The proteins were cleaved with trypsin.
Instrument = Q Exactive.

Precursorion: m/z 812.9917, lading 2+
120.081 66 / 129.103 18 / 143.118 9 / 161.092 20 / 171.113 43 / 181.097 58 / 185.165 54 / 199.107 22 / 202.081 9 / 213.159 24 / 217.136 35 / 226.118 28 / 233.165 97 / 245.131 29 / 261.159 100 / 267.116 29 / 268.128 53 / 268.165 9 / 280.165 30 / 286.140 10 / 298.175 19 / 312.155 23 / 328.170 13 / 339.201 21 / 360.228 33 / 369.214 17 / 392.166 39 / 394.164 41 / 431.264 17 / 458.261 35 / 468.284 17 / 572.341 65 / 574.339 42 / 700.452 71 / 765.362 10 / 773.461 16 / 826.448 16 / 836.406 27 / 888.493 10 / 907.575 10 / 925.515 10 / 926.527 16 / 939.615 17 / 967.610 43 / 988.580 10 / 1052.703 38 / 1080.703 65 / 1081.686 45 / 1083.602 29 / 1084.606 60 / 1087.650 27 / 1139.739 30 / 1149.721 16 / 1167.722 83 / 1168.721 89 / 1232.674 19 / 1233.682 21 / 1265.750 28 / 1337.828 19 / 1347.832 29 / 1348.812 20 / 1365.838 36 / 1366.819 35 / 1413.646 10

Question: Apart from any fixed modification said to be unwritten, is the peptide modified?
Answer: No modifications to list.

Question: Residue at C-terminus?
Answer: A, that is, alanine.

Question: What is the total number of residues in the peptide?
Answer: The peptide is 16 residues long.

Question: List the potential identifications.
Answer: FLVALRPGIISPTVAA (confidence 99%)

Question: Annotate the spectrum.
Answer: imm(F) 120.081, y2 161.092, a2 233.165, b2 261.159, int(SPT-18) 268.128, int(PGI) 268.165, int(ISP-18) 280.165, int(SPT) 286.140, int(ISP) 298.175, b3 360.228, int(PTVA) 369.214, b4 431.264, y5 458.261, int(PGIIS) 468.284, b6 700.452, a9 939.615, b9 967.610, a10 1052.703, b10 1080.703, b11-18 1149.721, b11 1167.722, b11 13C 1168.721, y13 1265.750, a13 1337.828, b13-18 1347.832, b13-17 1348.812, b13 1365.838

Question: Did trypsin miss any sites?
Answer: There are none.

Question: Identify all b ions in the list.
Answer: b2, b3, b4, b6, b9, b10, b11 and b13.